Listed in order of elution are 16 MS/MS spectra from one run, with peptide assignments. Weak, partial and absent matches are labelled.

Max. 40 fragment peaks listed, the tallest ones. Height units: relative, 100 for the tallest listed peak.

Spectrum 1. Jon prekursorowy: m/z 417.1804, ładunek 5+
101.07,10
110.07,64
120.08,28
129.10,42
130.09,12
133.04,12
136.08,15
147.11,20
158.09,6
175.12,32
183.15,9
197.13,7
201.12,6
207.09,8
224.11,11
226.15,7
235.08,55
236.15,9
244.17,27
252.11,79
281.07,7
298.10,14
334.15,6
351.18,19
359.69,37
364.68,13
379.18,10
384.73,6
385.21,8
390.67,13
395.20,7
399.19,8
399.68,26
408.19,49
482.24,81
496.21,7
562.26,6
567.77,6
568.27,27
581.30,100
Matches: {"TC[Carbamidomethyl]HPEHFQC[Carbamidomethyl]TSGHC[Carbamidomethyl]VPK": "tentative"}
Assignments:
m/z 101.07: immonium Q
m/z 110.07: immonium H
m/z 120.08: immonium F
m/z 129.10: y1-H2O
m/z 130.09: y1-NH3
m/z 133.04: immonium C(cam)
m/z 147.11: y1
m/z 226.15: y2-H2O
m/z 244.17: y2

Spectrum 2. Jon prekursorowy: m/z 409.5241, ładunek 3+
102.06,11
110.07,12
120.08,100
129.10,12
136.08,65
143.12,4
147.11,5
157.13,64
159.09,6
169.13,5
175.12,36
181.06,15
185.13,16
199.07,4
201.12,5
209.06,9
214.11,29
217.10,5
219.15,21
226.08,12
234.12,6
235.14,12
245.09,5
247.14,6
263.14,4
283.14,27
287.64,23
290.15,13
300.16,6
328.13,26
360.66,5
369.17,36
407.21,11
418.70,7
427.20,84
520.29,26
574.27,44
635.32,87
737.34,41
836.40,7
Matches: {"ENFVYFHDR": "confident"}
Modified residues: none
Explained intensity: 62%
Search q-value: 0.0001
Order not fixed by the main ion series: E1-F3
Assignments:
m/z 102.06: a1
m/z 110.07: immonium H
m/z 120.08: immonium F
m/z 136.08: immonium Y
m/z 175.12: y1
m/z 214.11: y3^2+
m/z 219.15: int(FV-CO)
m/z 226.08: b2-H2O
m/z 235.14: int(VY-CO)
m/z 247.14: int(FV)
m/z 263.14: int(VY)
m/z 287.64: y4^2+
m/z 290.15: y2
m/z 360.66: y5-NH3^2+
m/z 369.17: y5^2+
m/z 418.70: y6^2+
m/z 427.20: y3
m/z 574.27: y4
m/z 737.34: y5
m/z 836.40: y6

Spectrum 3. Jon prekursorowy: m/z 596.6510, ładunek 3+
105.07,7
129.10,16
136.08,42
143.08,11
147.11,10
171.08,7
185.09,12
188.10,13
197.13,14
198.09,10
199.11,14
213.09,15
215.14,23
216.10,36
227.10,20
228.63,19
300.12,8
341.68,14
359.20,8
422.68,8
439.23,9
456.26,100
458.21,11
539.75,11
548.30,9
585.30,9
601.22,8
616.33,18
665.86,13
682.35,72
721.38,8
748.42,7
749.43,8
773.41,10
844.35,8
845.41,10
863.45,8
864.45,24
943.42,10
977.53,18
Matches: {"ELSQVSQEQKELLEK": "fairly confident"}
Modified residues: none
Explained intensity: 15%
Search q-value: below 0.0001
Order not fixed by the main ion series: E1-L2, S3-Q4, S6-E14
Assignments:
m/z 129.10: y1-H2O
m/z 147.11: y1
m/z 215.14: a2
m/z 616.33: y10^2+
m/z 665.86: y11^2+
m/z 721.38: y12-NH3^2+
m/z 773.41: y13^2+
Probably mixed in: PDSWDKDVYPEPPSR/3 at m/z 596.61, with b2 213.09, b3 300.12, y3 359.20, y4 456.26, y5 585.30, b5 601.22, y6 682.35, b7 844.35, y7 845.41, b8 943.42

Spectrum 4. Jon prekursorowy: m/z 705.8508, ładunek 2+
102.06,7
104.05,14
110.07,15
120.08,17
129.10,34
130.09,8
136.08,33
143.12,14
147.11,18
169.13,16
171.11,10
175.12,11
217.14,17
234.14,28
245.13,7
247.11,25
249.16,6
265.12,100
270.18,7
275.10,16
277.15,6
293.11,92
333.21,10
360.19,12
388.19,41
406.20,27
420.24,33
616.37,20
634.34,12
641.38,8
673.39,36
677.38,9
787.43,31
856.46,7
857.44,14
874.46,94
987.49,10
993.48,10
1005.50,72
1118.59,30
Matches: {"EYLMSNGPVSVSK": "confident"}
Modified residues: none
Explained intensity: 82%
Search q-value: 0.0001
Order not fixed by the main ion series: E1-Y2, P8-V9
Assignments:
m/z 102.06: a1
m/z 104.05: immonium M
m/z 129.10: y1-H2O
m/z 130.09: y1-NH3
m/z 136.08: immonium Y
m/z 147.11: y1
m/z 217.14: int(LM-CO)
m/z 234.14: y2
m/z 245.13: int(LM)
m/z 249.16: int(YL-CO)
m/z 265.12: a2
m/z 275.10: b2-H2O
m/z 277.15: int(YL)
m/z 293.11: b2
m/z 333.21: y3
m/z 388.19: b3-H2O
m/z 406.20: b3
m/z 420.24: y4
m/z 616.37: y6
m/z 673.39: y7
m/z 787.43: y8
m/z 857.44: y9-NH3
m/z 874.46: y9
m/z 987.49: y10-H2O
m/z 1005.50: y10
m/z 1118.59: y11

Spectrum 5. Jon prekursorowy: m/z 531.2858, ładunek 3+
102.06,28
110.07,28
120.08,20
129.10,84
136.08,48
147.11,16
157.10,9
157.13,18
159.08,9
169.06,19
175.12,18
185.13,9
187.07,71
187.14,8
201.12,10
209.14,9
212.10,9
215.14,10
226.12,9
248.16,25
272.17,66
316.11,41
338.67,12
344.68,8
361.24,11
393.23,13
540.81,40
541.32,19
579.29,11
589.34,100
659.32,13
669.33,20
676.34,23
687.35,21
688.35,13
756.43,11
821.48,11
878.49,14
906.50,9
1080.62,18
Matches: {"[Acetyl]-SGEVPPNINIKEPR": "confident"}
Modified residues: acetylation on the N-terminus
Explained intensity: 46%
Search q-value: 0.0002
Order not fixed by the main ion series: S1-G2, P6-I8, N9-E12
Assignments:
m/z 102.06: a1
m/z 159.08: a2
m/z 169.06: b2-H2O
m/z 175.12: y1
m/z 187.07: b2
m/z 212.10: int(PN)
m/z 272.17: y2
m/z 316.11: b3
m/z 540.81: y9^2+
m/z 589.34: y10^2+
m/z 756.43: y6
m/z 1080.62: y9

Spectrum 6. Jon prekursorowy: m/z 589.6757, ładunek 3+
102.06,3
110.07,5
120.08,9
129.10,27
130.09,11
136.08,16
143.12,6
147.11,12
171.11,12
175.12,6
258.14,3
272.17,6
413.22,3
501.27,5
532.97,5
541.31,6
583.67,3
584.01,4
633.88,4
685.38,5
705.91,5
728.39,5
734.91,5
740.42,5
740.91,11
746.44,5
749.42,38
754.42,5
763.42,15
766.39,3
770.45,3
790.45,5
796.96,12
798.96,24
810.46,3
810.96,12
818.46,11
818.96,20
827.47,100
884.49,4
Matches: {"LGVSIREELLRPQEK": "confident"}
Modified residues: none
Explained intensity: 77%
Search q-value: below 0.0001
Order not fixed by the main ion series: I5-E8, L10-R11, P12-Q13
Assignments:
m/z 102.06: immonium E
m/z 129.10: y1-H2O
m/z 130.09: y1-NH3
m/z 143.12: a2
m/z 147.11: y1
m/z 171.11: b2
m/z 258.14: y2-H2O
m/z 501.27: y4
m/z 532.97: y13^3+
m/z 583.67: p-H2O^3+
m/z 584.01: p-H2O^3+ isotope
m/z 633.88: b11^2+
m/z 705.91: y11^2+
m/z 740.42: y12-H2O^2+
m/z 740.91: y12-NH3^2+
m/z 746.44: b13^2+
m/z 749.42: y12^2+
m/z 770.45: y6
m/z 790.45: y13-NH3^2+
m/z 798.96: y13^2+
m/z 810.96: b14^2+
m/z 818.46: y14-H2O^2+
m/z 818.96: y14-NH3^2+
m/z 827.47: y14^2+
m/z 884.49: b8

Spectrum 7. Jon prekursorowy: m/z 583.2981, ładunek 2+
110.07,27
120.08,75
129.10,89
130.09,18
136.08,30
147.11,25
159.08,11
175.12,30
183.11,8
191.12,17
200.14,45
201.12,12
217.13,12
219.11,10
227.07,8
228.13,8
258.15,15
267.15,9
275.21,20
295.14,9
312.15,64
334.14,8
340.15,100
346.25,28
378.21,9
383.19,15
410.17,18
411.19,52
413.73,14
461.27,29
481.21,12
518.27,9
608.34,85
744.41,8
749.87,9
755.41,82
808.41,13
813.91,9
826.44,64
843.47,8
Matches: {"[Gln->pyro-Glu]-QDIAFFDAKK": "confident"}
Modified residues: cyclisation to pyroglutamate on the N-terminus
Explained intensity: 81%
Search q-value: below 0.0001
Order not fixed by the main ion series: Q1-D2
Assignments:
m/z 120.08: immonium F
m/z 129.10: y1-H2O
m/z 130.09: y1-NH3
m/z 147.11: y1
m/z 191.12: int(AF-CO)
m/z 200.14: int(AK)
m/z 219.11: int(AF)
m/z 227.07: b2
m/z 267.15: int(FF-CO)
m/z 275.21: y2
m/z 295.14: int(FF)
m/z 312.15: a3
m/z 334.14: int(FDA)
m/z 340.15: b3
m/z 346.25: y3
m/z 378.21: y6^2+
m/z 383.19: a4
m/z 410.17: int(FFD)
m/z 411.19: b4
m/z 413.73: y7^2+
m/z 461.27: y4
m/z 481.21: int(AFFD)
m/z 608.34: y5
m/z 755.41: y6
m/z 826.44: y7

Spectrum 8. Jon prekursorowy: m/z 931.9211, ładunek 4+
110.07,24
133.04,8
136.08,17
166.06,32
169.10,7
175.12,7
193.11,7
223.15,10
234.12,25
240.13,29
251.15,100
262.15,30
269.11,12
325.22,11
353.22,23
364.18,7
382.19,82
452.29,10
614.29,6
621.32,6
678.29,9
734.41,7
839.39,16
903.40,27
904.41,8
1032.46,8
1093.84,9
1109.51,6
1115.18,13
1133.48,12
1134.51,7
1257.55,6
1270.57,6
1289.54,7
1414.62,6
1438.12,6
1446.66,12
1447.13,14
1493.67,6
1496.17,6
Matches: {"IHMPAALVSNLC[Carbamidomethyl]DDKYNWYYHTEPQPGM[Oxidation]DSR": "fairly confident"}
Modified residues: carbamidomethylation on C12 and oxidation on M28
Explained intensity: 72%
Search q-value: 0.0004
Order not fixed by the main ion series: I1-H2, P4-A6, V8-L11, C12-Y20, P24-Q25, P26-D29
Assignments:
m/z 110.07: immonium H
m/z 133.04: immonium C(cam)
m/z 136.08: immonium Y
m/z 169.10: int(PA)
m/z 175.12: y1
m/z 223.15: a2
m/z 240.13: int(PAA)
m/z 251.15: b2
m/z 262.15: y2
m/z 269.11: int(HM)
m/z 353.22: int(PAAL)
m/z 364.18: b3-H2O
m/z 382.19: b3
m/z 452.29: int(PAALV)
m/z 614.29: y6-CH4SO
m/z 621.32: b6
m/z 678.29: y6
m/z 734.41: b7
m/z 903.40: y8
m/z 1032.46: y9
m/z 1115.18: y28^3+
m/z 1133.48: y10
m/z 1270.57: y11
m/z 1289.54: y20^2+

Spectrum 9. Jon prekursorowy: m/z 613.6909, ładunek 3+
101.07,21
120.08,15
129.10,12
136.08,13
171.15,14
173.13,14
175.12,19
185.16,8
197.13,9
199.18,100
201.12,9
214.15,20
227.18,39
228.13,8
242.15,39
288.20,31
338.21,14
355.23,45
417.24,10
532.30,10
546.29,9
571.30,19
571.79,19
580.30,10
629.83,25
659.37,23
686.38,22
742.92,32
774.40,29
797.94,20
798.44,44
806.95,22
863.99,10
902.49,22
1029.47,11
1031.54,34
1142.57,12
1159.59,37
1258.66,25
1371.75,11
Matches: {"IIQLLVQEKDLEEIR": "confident"}
Modified residues: none
Explained intensity: 86%
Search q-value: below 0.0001
Order not fixed by the main ion series: none
Assignments:
m/z 101.07: immonium Q
m/z 175.12: y1
m/z 199.18: a2
m/z 214.15: int(IQ-CO)
m/z 227.18: b2
m/z 228.13: int(VQ)
m/z 242.15: int(IQ)
m/z 288.20: y2
m/z 338.21: b3-NH3
m/z 355.23: b3
m/z 417.24: y3
m/z 546.29: y4
m/z 571.30: y9-H2O^2+
m/z 571.79: y9-NH3^2+
m/z 580.30: y9^2+
m/z 629.83: y10^2+
m/z 659.37: y5
m/z 686.38: y11^2+
m/z 742.92: y12^2+
m/z 774.40: y6
m/z 797.94: y13-H2O^2+
m/z 798.44: y13-NH3^2+
m/z 806.95: y13^2+
m/z 902.49: y7
m/z 1031.54: y8
m/z 1142.57: y9-NH3
m/z 1159.59: y9
m/z 1258.66: y10
m/z 1371.75: y11

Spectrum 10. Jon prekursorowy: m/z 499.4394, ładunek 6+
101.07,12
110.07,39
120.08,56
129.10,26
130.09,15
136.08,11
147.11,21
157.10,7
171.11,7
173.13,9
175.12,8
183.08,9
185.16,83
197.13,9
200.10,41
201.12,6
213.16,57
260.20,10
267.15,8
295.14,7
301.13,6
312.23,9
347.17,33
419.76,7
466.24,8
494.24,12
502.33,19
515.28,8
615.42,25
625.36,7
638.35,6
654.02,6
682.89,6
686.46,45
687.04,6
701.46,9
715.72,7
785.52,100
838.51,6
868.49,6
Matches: {"AQFFLQLSPSHYALLHYHHGAVTLLK": "fairly confident"}
Modified residues: none
Explained intensity: 43%
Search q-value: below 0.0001
Order not fixed by the main ion series: A1-Q2, L5-P9, S10-H11, Y12-L15, H16-H18, G20-L24
Assignments:
m/z 101.07: immonium Q
m/z 110.07: immonium H
m/z 120.08: immonium F
m/z 129.10: y1-H2O
m/z 130.09: y1-NH3
m/z 136.08: immonium Y
m/z 147.11: y1
m/z 183.08: b2-NH3
m/z 200.10: b2
m/z 260.20: y2
m/z 347.17: b3
m/z 419.76: y8^2+
m/z 466.24: a4
m/z 494.24: b4
m/z 638.35: y11^2+
m/z 654.02: y17^3+
m/z 701.46: y7
m/z 838.51: y8
m/z 868.49: y15^2+
Probably mixed in: VIVALTLLR/2 at m/z 499.34, with y1 175.12, b2 213.16, b3 312.23, y4 502.33, y5 615.42, y6 686.46, y7 785.52

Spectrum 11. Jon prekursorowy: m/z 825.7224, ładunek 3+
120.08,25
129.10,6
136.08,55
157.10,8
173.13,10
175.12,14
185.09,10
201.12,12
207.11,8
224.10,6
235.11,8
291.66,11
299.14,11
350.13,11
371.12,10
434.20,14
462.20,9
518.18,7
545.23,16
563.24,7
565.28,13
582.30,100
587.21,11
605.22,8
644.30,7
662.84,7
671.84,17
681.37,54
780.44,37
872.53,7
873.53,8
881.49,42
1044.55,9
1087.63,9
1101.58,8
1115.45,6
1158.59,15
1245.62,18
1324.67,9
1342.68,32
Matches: {"EDGSFSFYSLPSGGYTVVPFYR": "fairly confident"}
Modified residues: none
Explained intensity: 85%
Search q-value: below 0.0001
Order not fixed by the main ion series: E1-L10, P19-Y21
Assignments:
m/z 120.08: immonium F
m/z 136.08: immonium Y
m/z 157.10: int(PS-CO)
m/z 173.13: int(SL-CO)
m/z 175.12: y1
m/z 185.09: int(PS)
m/z 201.12: int(SL)
m/z 207.11: int(SF-CO)
m/z 235.11: int(SF)
m/z 291.66: y4^2+
m/z 299.14: int(PSGG)
m/z 371.12: b4-H2O
m/z 462.20: int(PSGGY)
m/z 518.18: b5-H2O
m/z 563.24: int(PSGGYT)
m/z 565.28: y4-NH3
m/z 582.30: y4
m/z 605.22: b6-H2O
m/z 662.84: y12-H2O^2+
m/z 671.84: y12^2+
m/z 681.37: y5
m/z 780.44: y6
m/z 881.49: y7
m/z 1044.55: y8
m/z 1101.58: y9
m/z 1158.59: y10
m/z 1245.62: y11
m/z 1324.67: y12-H2O
m/z 1342.68: y12

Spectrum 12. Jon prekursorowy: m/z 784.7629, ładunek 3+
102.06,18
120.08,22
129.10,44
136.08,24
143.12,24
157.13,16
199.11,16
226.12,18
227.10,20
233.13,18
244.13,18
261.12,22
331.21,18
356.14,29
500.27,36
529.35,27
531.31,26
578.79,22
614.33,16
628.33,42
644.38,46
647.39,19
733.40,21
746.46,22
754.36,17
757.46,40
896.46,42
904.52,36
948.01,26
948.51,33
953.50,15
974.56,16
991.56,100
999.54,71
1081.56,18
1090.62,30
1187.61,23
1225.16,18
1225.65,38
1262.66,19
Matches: {"VPIHSLVLDC[Carbamidomethyl]GAVSFLDVVGVR": "confident"}
Modified residues: carbamidomethylation on C10
Explained intensity: 37%
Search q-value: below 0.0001
Order not fixed by the main ion series: V1-H4, S5-L6, L8-D9, C10-A12, G20-R22
Assignments:
m/z 120.08: immonium F
m/z 331.21: y3
m/z 529.35: y5
m/z 644.38: y6
m/z 647.39: b6
m/z 746.46: b7
m/z 757.46: y7
m/z 904.52: y8
m/z 953.50: y18^2+
m/z 974.56: b9
m/z 991.56: y9
m/z 1090.62: y10
m/z 1262.66: b12
Probably mixed in: AGPHKEIYPYVIQELRPTLNELGISTPEELGLDKV/5 at m/z 784.62, with b3 226.12, y5 531.31, b7 733.40, b8 896.46, y9 999.54, y11 1187.61

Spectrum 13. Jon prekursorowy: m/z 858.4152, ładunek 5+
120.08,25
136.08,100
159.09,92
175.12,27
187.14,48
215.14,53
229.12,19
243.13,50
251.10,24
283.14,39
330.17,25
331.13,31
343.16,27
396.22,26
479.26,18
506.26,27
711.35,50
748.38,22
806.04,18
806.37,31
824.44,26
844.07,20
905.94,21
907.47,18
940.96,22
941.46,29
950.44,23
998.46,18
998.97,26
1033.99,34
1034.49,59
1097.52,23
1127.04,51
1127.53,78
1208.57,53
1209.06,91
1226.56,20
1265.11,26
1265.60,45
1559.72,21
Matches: {"IEWPNAITIDYTNDLLYWADAHLGYIEFSDLEGHHR": "fairly confident"}
Modified residues: none
Explained intensity: 91%
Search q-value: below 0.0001
Order not fixed by the main ion series: I1-E2, W3-A6, T8-L15, A21-L23, G24-I26, S29-D30, L31-E32, G33-H35
Assignments:
m/z 120.08: immonium F
m/z 136.08: immonium Y
m/z 159.09: immonium W
m/z 175.12: y1
m/z 215.14: a2
m/z 229.12: int(ID)
m/z 243.13: b2
m/z 283.14: int(PNA)
m/z 330.17: int(TID)
m/z 331.13: int(TND)
m/z 343.16: int(NDL)
m/z 396.22: int(PNAI)
m/z 506.26: y4
m/z 711.35: b6
m/z 748.38: y6
m/z 806.04: y20^3+
m/z 806.37: y20^3+ isotope
m/z 824.44: b7
m/z 907.47: b8-H2O
m/z 940.96: y16^2+
m/z 941.46: y16^2+ isotope
m/z 950.44: y8
m/z 998.46: y17^2+
m/z 998.97: y17^2+ isotope
m/z 1033.99: y18^2+
m/z 1034.49: y18^2+ isotope
m/z 1097.52: y9
m/z 1127.04: y19^2+
m/z 1127.53: y19^2+ isotope
m/z 1208.57: y20^2+
m/z 1209.06: y20^2+ isotope
m/z 1226.56: y10
m/z 1265.11: y21^2+
m/z 1265.60: y21^2+ isotope
m/z 1559.72: y13

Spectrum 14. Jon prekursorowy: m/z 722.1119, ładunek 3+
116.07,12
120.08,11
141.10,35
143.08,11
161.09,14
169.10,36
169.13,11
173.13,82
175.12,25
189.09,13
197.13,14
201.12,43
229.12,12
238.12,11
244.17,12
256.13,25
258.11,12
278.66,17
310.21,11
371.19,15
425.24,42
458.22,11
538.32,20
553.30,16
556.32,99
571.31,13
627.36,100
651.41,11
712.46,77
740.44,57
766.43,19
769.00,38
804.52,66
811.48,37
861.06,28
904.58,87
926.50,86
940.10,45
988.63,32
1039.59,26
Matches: {"STPASLALPFVLILTVPLRR": "fairly confident"}
Modified residues: none
Explained intensity: 36%
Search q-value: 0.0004
Order not fixed by the main ion series: S1-T2, P9-R19
Assignments:
m/z 120.08: immonium F
m/z 161.09: a2
m/z 175.12: y1
m/z 189.09: b2
m/z 238.12: int(PAS-H2O)
m/z 256.13: int(PAS)
m/z 310.21: int(VPL)
m/z 712.46: y12^2+
m/z 769.00: y13^2+
m/z 804.52: y14^2+
m/z 861.06: y15^2+
m/z 904.58: y16^2+
m/z 940.10: y17^2+
m/z 988.63: y18^2+
Probably mixed in: SISTSLPVLDLIDAIAPNAVR/3 at m/z 722.41, with b2 201.12, y5 556.32, y6 627.36, y7 740.44, y8 811.48, y9 926.50, y10 1039.59

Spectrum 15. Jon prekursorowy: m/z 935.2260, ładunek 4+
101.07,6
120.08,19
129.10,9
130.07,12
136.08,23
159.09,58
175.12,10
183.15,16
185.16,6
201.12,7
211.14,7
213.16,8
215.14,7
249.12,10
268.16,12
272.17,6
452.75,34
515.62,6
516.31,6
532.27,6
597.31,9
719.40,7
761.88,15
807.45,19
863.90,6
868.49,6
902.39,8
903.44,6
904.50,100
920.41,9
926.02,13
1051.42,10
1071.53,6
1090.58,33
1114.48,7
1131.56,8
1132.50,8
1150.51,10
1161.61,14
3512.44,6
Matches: {"ELGGFTEDAMVPLGLYTGQLALNWAWPPIFFGAR": "fairly confident"}
Modified residues: none
Explained intensity: 74%
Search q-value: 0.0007
Order not fixed by the main ion series: E1-A9, P12-W24, P28-I29, F30-A33
Assignments:
m/z 101.07: immonium Q
m/z 120.08: immonium F
m/z 136.08: immonium Y
m/z 159.09: immonium W
m/z 175.12: y1
m/z 183.15: int(PL-CO)
m/z 211.14: int(PL)
m/z 215.14: a2
m/z 249.12: int(FT)
m/z 268.16: int(PLG)
m/z 452.75: y8^2+
m/z 597.31: y5
m/z 807.45: y7
m/z 902.39: b9-H2O
m/z 904.50: y8
m/z 920.41: b9
m/z 1051.42: b10
m/z 1090.58: y9
m/z 1132.50: b11-H2O
m/z 1150.51: b11
m/z 1161.61: y10

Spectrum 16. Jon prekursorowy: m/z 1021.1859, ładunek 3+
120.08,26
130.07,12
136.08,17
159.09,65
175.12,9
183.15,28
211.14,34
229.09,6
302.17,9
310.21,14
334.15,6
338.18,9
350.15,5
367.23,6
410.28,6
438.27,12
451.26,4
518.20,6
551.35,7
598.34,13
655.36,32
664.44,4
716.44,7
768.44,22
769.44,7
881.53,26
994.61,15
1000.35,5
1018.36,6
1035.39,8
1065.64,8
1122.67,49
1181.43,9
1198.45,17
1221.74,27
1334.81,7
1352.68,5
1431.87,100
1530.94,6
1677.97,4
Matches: {"NNSC[Carbamidomethyl]QSSWAYWFVPIVGAILIGFLYR": "confident"}
Modified residues: carbamidomethylation on C4
Explained intensity: 91%
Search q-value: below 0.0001
Order not fixed by the main ion series: S3-A9, W11-F12
Assignments:
m/z 120.08: immonium F
m/z 136.08: immonium Y
m/z 159.09: immonium W
m/z 175.12: y1
m/z 183.15: int(PI-CO)
m/z 211.14: int(PI)
m/z 229.09: b2
m/z 310.21: int(VPI)
m/z 334.15: int(WF)
m/z 338.18: y2
m/z 350.15: int(YW)
m/z 367.23: int(PIVG)
m/z 438.27: int(PIVGA)
m/z 451.26: y3
m/z 551.35: int(PIVGAI)
m/z 598.34: y4
m/z 655.36: y5
m/z 716.44: y13^2+
m/z 768.44: y6
m/z 881.53: y7
m/z 994.61: y8
m/z 1018.36: b9-NH3
m/z 1035.39: b9
m/z 1065.64: y9
m/z 1122.67: y10
m/z 1181.43: b10-NH3
m/z 1198.45: b10
m/z 1221.74: y11
m/z 1334.81: y12
m/z 1431.87: y13
m/z 1530.94: y14

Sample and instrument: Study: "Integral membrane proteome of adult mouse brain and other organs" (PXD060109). Taxonomy: Mus musculus. Sample details: genotype: wild type; material: kidney; extract: integral membrane fraction (carbonate-extracted); time: adult. The enzyme used for digestion was trypsin.